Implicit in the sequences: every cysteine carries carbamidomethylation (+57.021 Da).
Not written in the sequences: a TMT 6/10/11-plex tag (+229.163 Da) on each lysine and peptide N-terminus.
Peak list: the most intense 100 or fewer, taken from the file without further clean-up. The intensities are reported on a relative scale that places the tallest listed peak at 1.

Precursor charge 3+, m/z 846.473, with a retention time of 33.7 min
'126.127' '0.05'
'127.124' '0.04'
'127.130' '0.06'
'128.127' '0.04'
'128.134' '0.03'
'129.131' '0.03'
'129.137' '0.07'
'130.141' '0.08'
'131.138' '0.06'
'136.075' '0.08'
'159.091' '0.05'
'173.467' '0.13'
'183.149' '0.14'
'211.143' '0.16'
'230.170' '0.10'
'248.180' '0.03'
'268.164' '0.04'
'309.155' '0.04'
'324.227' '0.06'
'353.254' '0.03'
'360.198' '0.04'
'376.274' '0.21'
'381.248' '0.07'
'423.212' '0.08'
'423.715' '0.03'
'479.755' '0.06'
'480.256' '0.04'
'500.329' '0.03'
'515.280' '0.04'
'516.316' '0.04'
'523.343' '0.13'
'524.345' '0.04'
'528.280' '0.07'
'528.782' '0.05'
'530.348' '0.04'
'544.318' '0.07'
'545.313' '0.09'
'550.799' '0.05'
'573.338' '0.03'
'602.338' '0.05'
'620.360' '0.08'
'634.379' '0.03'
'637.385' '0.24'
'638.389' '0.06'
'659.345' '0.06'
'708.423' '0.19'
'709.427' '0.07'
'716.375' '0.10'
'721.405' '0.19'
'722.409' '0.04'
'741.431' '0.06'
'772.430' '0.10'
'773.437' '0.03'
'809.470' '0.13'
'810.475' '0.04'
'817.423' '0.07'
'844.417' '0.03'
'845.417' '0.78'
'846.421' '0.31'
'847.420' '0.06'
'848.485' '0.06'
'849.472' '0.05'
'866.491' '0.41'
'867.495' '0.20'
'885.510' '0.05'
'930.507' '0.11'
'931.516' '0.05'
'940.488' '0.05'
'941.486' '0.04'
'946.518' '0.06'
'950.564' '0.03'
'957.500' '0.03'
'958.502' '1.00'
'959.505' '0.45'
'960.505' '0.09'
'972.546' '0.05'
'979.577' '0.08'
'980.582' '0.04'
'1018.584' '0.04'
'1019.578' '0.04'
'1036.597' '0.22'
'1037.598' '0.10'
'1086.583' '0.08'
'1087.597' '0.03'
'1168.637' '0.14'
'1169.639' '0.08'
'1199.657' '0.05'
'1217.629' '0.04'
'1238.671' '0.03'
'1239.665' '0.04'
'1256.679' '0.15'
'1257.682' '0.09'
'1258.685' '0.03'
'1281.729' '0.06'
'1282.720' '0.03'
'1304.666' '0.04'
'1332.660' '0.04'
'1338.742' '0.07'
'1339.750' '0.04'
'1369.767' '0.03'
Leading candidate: LSDGNEIPLLGYGLGTANFK, 99%
Modified residues: only the fixed ones; Elemental formula: C110[13C]8H187N25[15N]2O34; Monoisotopic mass: 2536.3943 Da; Share of listed intensity explained: 66%; Source protein: Alpha-keto ester reductase-like protein (CTHT_0006030, G0RYA8); Position in protein: 14-33; Precursor neutral mass: 2536.397 Da; Order not shown by the fragments: L1-D3, E6-I7, P8-L9
Ions assigned:
ion	m/z
b7	958.502
b7 iso1	959.505
y6	866.491
y3	637.385
y8	1036.597
y1	376.274
y6 iso1	867.495
y4	708.423
int(IP)	211.143
y10	1256.679
b9	1168.637
int(IP-CO)	183.149
y5	809.470
y2	523.343
a7	930.507
y8 iso1	1037.598
intact tag	230.170
b5	716.375
b3	545.313
b7 iso2	960.505
y10 iso1	1257.682
tag reporter	130.141
b9 iso1	1169.639
y3-NH3	620.360
y7	979.577
imm(Y)	136.075
y4 iso1	709.427
tag reporter	129.137
b11	1338.742
int(PLLG)	381.248
y3 iso1	638.389
b10	1281.729
int(IPL)	324.227
tag reporter	127.130
tag reporter	131.138
y6-H2O	848.485
y9	1199.657
tag reporter	126.127
b4	602.338
a7 iso1	931.516
y6-NH3	849.472
b7-H2O	940.488
y8-NH3	1019.578
b11 iso1	1339.750
y5 iso1	810.475
tag reporter	127.124
y8-H2O	1018.584
y7 iso1	980.582
tag reporter	128.127
y2 iso1	524.345
y10-NH3	1239.665
b7-H2O iso1	941.486
y11	1369.767
tag reporter	129.131
tag reporter	128.134
y10 iso2	1258.685
y10-H2O	1238.671

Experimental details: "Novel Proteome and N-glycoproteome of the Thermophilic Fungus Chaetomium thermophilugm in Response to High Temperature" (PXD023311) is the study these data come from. Sample from Thermochaetoides thermophila. Experimental condition: strain: CGMCC 3.17990; material: mycelium; medium: CCM medium; time: 3 days growth; temperature: 30, 50 and 55 °C mixed in one TMT set; fraction: 14. Enzyme: trypsin. Note that the data were acquired on Q Exactive Plus with HCD fragmentation.